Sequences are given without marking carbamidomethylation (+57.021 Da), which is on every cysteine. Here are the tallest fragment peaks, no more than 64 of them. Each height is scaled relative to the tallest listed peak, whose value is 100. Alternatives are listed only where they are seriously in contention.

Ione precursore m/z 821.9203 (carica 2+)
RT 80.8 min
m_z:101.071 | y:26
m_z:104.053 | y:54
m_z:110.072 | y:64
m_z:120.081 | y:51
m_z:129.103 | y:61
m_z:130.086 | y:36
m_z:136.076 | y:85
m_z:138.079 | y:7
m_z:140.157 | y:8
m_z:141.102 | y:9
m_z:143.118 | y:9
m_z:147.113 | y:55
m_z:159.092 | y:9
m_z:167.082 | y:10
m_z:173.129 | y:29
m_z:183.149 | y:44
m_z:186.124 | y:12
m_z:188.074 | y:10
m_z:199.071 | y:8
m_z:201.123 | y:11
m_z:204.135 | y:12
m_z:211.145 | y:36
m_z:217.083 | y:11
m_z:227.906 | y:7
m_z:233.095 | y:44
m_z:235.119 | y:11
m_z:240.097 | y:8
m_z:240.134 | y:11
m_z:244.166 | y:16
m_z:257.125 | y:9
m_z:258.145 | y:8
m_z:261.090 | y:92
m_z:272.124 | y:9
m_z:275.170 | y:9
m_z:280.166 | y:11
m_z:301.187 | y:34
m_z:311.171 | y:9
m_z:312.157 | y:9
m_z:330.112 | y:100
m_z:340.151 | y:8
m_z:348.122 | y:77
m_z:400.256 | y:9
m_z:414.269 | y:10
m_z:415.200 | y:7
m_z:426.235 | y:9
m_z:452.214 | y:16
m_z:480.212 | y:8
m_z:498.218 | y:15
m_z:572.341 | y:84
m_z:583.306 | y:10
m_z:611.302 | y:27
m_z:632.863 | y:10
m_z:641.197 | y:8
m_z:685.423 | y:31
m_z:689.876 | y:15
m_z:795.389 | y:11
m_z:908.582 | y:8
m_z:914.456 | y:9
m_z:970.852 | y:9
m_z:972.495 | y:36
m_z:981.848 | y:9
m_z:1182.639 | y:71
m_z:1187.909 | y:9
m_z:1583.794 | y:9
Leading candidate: MESLPLGDDLPSLQK (confidence 99%)
PTMs: none
Formula: C71H119N17O25S
Calculated mass: 1641.8284 Da
Mass error: -1.4 ppm
Explained intensity: 63%
Cleavages seen: 8 of 14
Organism: Mus musculus
Observed mass: 1641.826 Da
Order taken from the database: M1-E2, P5-L6, G7-D9, P11-L13
Peak assignments:
m_z:101.071 | y:26 | assignment:imm(Q)
m_z:104.053 | y:54 | assignment:imm(M)
m_z:110.072 | y:64 | assignment:unassigned
m_z:120.081 | y:51 | assignment:unassigned
m_z:129.103 | y:61 | assignment:y1-H2O+
m_z:130.086 | y:36 | assignment:y1-NH3+
m_z:136.076 | y:85 | assignment:unassigned
m_z:138.079 | y:7 | assignment:unassigned
m_z:140.157 | y:8 | assignment:unassigned
m_z:141.102 | y:9 | assignment:unassigned
m_z:143.118 | y:9 | assignment:unassigned
m_z:147.113 | y:55 | assignment:y1+
m_z:159.092 | y:9 | assignment:unassigned
m_z:167.082 | y:10 | assignment:unassigned
m_z:173.129 | y:29 | assignment:int. SL-CO
m_z:183.149 | y:44 | assignment:int. LP-CO
m_z:186.124 | y:12 | assignment:unassigned
m_z:188.074 | y:10 | assignment:unassigned
m_z:199.071 | y:8 | assignment:int. ES-H2O
m_z:201.123 | y:11 | assignment:int. SL
m_z:204.135 | y:12 | assignment:unassigned
m_z:211.145 | y:36 | assignment:int. LP
m_z:217.083 | y:11 | assignment:int. ES
m_z:227.906 | y:7 | assignment:unassigned
m_z:233.095 | y:44 | assignment:a2+
m_z:235.119 | y:11 | assignment:unassigned
m_z:240.097 | y:8 | assignment:unassigned
m_z:240.134 | y:11 | assignment:unassigned
m_z:244.166 | y:16 | assignment:unassigned
m_z:257.125 | y:9 | assignment:unassigned
m_z:258.145 | y:8 | assignment:y2-NH3+
m_z:261.090 | y:92 | assignment:b2+
m_z:272.124 | y:9 | assignment:unassigned
m_z:275.170 | y:9 | assignment:y2+
m_z:280.166 | y:11 | assignment:unassigned
m_z:301.187 | y:34 | assignment:unassigned
m_z:311.171 | y:9 | assignment:unassigned
m_z:312.157 | y:9 | assignment:unassigned
m_z:330.112 | y:100 | assignment:b3-H2O+
m_z:340.151 | y:8 | assignment:unassigned
m_z:348.122 | y:77 | assignment:b3+
m_z:400.256 | y:9 | assignment:unassigned
m_z:414.269 | y:10 | assignment:unassigned
m_z:415.200 | y:7 | assignment:unassigned
m_z:426.235 | y:9 | assignment:int. PSLQ
m_z:452.214 | y:16 | assignment:unassigned
m_z:480.212 | y:8 | assignment:unassigned
m_z:498.218 | y:15 | assignment:int. PLGDD
m_z:572.341 | y:84 | assignment:y5+
m_z:583.306 | y:10 | assignment:y11-NH3++
m_z:611.302 | y:27 | assignment:int. PLGDDL
m_z:632.863 | y:10 | assignment:unassigned
m_z:641.197 | y:8 | assignment:unassigned
m_z:685.423 | y:31 | assignment:y6+
m_z:689.876 | y:15 | assignment:unassigned
m_z:795.389 | y:11 | assignment:unassigned
m_z:908.582 | y:8 | assignment:unassigned
m_z:914.456 | y:9 | assignment:unassigned
m_z:970.852 | y:9 | assignment:unassigned
m_z:972.495 | y:36 | assignment:y9+
m_z:981.848 | y:9 | assignment:unassigned
m_z:1182.639 | y:71 | assignment:y11+
m_z:1187.909 | y:9 | assignment:unassigned
m_z:1583.794 | y:9 | assignment:unassigned

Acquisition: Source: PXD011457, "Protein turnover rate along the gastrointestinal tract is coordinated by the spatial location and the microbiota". The material is from Mus musculus. Sample details: fraction: SAX fraction pH 3. The peptides come from proteins digested with trypsin. The spectra were recorded with HCD fragmentation.